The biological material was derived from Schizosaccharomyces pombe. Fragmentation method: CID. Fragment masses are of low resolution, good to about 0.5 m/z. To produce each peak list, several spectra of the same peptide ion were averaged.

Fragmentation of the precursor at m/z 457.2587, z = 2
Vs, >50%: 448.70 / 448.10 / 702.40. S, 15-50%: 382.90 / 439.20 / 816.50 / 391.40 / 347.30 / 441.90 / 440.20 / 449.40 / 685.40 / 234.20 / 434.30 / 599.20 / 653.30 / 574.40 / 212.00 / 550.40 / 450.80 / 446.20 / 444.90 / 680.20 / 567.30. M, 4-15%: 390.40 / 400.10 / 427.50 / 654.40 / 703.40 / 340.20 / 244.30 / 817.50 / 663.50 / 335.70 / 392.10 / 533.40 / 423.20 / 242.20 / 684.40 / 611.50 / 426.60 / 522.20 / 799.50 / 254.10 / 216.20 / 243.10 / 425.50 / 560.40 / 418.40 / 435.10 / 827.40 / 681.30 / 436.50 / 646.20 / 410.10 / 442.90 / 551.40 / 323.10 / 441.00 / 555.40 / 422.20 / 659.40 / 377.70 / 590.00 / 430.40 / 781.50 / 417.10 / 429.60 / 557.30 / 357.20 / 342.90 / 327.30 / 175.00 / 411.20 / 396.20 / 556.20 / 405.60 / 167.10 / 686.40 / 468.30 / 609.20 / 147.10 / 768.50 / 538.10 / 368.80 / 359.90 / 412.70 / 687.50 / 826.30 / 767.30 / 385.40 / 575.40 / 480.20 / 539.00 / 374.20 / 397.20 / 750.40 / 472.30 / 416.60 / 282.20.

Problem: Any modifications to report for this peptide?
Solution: No, none.

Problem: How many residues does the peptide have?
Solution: 8 residues in total.

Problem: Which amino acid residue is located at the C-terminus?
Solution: Lysine, symbol K.

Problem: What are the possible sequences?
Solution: PNQQVLSK - 99%

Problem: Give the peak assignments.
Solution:
147.10 y1
212.00 b2
234.20 y2
323.10 b3-NH3
340.20 b3
347.30 y3
446.20 y4
448.70 p-H2O²⁺
468.30 b4
557.30 y5-NH3
567.30 b5
574.40 y5
575.40 y5+i
684.40 y6-H2O
685.40 y6-NH3
686.40 y6-NH3+i
702.40 y6
703.40 y6+i
750.40 b7-NH3
816.50 y7
817.50 y7+i